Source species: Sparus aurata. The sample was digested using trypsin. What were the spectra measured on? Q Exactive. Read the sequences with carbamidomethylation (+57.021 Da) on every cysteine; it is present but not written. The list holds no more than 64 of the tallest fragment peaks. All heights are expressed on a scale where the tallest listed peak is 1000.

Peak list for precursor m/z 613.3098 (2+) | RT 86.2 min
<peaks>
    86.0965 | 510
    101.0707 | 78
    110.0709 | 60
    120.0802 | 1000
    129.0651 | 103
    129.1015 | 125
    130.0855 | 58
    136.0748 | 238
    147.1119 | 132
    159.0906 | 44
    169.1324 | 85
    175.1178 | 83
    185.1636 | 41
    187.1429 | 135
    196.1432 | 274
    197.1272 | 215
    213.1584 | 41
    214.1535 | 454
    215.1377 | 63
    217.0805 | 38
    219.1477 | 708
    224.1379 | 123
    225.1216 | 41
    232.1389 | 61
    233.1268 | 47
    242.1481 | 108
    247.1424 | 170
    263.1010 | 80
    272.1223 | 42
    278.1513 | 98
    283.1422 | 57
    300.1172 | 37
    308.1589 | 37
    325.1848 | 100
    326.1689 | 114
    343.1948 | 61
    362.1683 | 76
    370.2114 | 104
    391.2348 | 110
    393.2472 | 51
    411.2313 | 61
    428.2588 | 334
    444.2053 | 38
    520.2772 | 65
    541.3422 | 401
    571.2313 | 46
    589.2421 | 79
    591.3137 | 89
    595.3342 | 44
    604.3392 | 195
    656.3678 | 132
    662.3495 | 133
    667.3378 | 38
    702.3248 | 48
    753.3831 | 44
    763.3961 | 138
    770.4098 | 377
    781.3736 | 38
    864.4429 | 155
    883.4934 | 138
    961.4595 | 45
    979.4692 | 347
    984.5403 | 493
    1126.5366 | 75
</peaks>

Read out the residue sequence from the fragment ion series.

In neutral form, the 2+ precursor at m/z 613.3098 has a mass of 1224.605 Da.

Take water plus a proton (19.018) as the start and read the y series from the C-terminus:
y1 147.1119: +128.0941 = K
y2 278.1513: +131.0394 = M
y3 391.2348: +113.0835 = L/I
y4 520.2772: +129.0424 = E
y5 591.3137: +71.0365 = A
y6 662.3495: +71.0358 = A
y7 763.3961: +101.0466 = T
y8 864.4429: +101.0468 = T
y9 979.4692: +115.0263 = D
y10 1126.5366: +147.0674 = F
From the final y ion to the full peptide (MH+): 99.08 = V

From a start of one proton (1.007), the b ions read from the N-terminal end:
b2 247.1424: +246.1351 = a gap that could be F + V
b3 362.1683: +115.0259 = D

Matched peptide: VFDTTAAELMK. Calculated mass: 1224.606 Da. Telling L from I takes more than these masses.

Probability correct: 0.99
Labelled peaks: 86.0965 = imm L/I | 120.0802 = imm F | 129.1015 = y(1)-18 | 130.0855 = y(1)-17 | 147.1119 = y(1) | 217.0805 = int. DT | 219.1477 = a(2) | 247.1424 = b(2) | 263.1010 = int. FD | 272.1223 = int. AAE | 278.1513 = y(2) | 362.1683 = b(3) | 391.2348 = y(3) | 520.2772 = y(4) | 591.3137 = y(5) | 662.3495 = y(6) | 763.3961 = y(7) | 864.4429 = y(8) | 961.4595 = y(9)-18 | 979.4692 = y(9) | 1126.5366 = y(10)